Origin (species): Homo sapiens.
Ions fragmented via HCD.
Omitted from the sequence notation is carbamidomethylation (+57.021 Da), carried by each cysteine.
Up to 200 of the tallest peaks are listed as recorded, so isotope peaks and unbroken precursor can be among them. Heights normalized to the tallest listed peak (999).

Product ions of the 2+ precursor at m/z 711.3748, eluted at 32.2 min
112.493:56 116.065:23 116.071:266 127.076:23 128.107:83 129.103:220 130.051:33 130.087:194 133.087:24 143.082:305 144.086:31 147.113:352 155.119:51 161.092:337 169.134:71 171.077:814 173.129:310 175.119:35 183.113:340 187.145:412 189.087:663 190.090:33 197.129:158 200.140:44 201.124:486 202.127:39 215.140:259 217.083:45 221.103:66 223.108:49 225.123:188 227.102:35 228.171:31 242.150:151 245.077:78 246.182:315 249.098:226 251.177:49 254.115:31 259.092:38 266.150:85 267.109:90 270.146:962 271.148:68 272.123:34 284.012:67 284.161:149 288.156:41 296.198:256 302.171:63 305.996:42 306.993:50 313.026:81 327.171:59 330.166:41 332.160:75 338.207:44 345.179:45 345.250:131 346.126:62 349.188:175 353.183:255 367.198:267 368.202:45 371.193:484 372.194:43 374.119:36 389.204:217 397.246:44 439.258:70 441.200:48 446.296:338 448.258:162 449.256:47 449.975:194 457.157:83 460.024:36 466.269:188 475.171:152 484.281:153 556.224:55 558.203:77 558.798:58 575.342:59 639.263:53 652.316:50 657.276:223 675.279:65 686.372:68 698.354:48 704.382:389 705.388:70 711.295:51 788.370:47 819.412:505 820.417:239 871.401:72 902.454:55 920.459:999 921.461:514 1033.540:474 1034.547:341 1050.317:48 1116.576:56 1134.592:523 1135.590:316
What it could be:
  STVTLTDEETVVK, probability 99%
Mods: none
Molecular formula: C60H104N14O25
Error: +3.8 ppm
Share of listed intensity explained: 71%
Cleavages seen: 11 of 12
Organism: Homo sapiens
Measured neutral mass: 1420.735 Da
Peak annotations:
ion	m/z
y8	920.46
b3-18	270.15
b2-18	171.08
b2	189.09
y10	1134.59
y8 13C	921.46
y7	819.41
int. TV	201.12
b4-18	371.19
y9	1033.54
int. TL-28	187.15
y6	704.38
y1	147.11
y9 13C	1034.55
int. TV-18	183.11
y4	446.30
a2	161.09
y10 13C	1135.59
y2	246.18
int. TV-28	173.13
int. TL	215.14
y7 13C	820.42
y1-18	129.10
b4	389.20
y1-17	130.09
int. TL-18	197.13
b5-18	484.28
int. TDEE	475.17
int. TVT-18	284.16
y3	345.25
int. DE	245.08
y6 13C	705.39
b3-18 13C	271.15
y6-18	686.37
int. TVT	302.17
int. TDE	346.13
y5	575.34
y10-18^2	558.80
y10-18	1116.58
y8-18	902.45
int. TD	217.08
b4-18 13C	372.19
int. LTD	330.17
b3	288.16
int. TV 13C	202.13
int. EE	259.09
int. DEE	374.12
b2 13C	190.09
y2-18	228.17